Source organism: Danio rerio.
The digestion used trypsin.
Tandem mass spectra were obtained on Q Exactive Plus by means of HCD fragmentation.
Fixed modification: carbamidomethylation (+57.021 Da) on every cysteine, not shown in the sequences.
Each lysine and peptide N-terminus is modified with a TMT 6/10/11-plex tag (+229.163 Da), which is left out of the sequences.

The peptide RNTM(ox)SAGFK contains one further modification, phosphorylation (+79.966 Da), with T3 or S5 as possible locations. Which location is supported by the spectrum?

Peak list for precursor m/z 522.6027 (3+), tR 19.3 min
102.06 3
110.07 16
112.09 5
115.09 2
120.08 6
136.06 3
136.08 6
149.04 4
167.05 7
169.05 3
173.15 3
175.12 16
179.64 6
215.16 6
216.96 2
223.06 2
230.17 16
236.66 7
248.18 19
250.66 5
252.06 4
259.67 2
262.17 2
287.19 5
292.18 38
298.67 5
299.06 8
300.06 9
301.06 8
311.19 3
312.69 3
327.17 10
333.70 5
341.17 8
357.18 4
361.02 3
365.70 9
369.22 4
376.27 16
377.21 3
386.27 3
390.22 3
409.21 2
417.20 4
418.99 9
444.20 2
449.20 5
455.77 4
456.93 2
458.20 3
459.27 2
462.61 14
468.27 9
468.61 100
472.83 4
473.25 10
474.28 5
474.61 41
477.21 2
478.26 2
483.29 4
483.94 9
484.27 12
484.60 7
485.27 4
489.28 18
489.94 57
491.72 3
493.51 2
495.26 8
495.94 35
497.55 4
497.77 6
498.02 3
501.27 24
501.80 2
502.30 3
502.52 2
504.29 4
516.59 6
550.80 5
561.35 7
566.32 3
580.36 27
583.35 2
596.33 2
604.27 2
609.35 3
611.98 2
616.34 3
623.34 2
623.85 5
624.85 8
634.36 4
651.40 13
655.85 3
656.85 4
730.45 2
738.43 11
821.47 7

The modification is placed on T3, which gives RNT(ph)M(ox)SAGFK. What is seen for b3^2 at 341.17 and y5 at 738.43 fits T3 and does not fit S5.

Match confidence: secure
Identified fragments: [(376.27, "y1"), (262.17, "y2^2"), (580.36, "y3"), (651.40, "y4"), (738.43, "y5"), (386.27, "b1"), (250.66, "b2^2"), (341.17, "b3^2"), (458.20, "b5^2"), (821.47, "y6-CH4SO"), (483.29, "b2-NH3"), (583.35, "b3-H3PO4"), (292.18, "b3-H3PO4^2"), (365.70, "b4-H3PO4^2"), (409.21, "b5-H3PO4^2"), (449.20, "b5-H2O^2"), (489.94, "prec-H3PO4^3"), (501.27, "prec-CH4SO^3"), (516.59, "prec-H2O^3"), (112.09, "imm. R-NH3"), (120.08, "imm. F"), (230.17, "tag ion")]